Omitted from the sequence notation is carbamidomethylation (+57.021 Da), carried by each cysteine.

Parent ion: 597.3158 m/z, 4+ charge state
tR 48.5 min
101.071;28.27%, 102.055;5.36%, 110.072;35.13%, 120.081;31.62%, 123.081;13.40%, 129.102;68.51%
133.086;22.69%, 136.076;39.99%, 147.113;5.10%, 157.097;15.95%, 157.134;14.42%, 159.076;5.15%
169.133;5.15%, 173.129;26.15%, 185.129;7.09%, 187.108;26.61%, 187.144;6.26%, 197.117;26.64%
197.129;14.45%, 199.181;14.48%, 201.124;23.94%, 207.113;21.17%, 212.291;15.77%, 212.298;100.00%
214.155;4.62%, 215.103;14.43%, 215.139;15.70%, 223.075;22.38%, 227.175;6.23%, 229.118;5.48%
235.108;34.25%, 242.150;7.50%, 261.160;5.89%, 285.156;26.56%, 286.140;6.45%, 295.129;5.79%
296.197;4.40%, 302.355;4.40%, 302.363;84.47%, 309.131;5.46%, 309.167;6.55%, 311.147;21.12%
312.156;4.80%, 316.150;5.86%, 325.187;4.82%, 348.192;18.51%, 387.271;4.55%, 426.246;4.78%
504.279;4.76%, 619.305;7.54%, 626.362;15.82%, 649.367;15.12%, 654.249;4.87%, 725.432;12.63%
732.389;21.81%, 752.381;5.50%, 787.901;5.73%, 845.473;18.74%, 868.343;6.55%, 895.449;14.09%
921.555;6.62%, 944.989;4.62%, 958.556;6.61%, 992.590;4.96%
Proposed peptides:
1) GVQLTVDVADGSHDAPVVSIHAAK: good, 90%
Elemental formula: C103H168N30O35; Monoisotopic mass: 2385.2288 Da; Error: +2.2 ppm; Share of listed intensity explained: 26%; Neutral mass: 2385.234 Da; Order taken from the database: G1-V2, L4-V8, D10-D14, P16-V17, S19-I20, H21-A23
Interpreted peaks: 101.07: imm. Q | 110.07: imm. H | 129.10: a2 | 147.11: y1 | 157.10: b2 | 201.12: y2-17 | 285.16: b3 | 286.14: int(DVA) | 296.20: int(PVV) | 316.15: int(TVD) | 426.25: y4 | 626.36: y6 | 725.43: y7 | 752.38: y15^2 | 787.90: y16^2 | 921.56: y9 | 992.59: y10

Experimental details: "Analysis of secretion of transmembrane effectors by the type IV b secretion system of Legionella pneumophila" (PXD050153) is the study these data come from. Source organism: Legionella pneumophila. The peptides come from proteins digested with trypsin. Mass spectrometer Q Exactive, fragmentation HCD.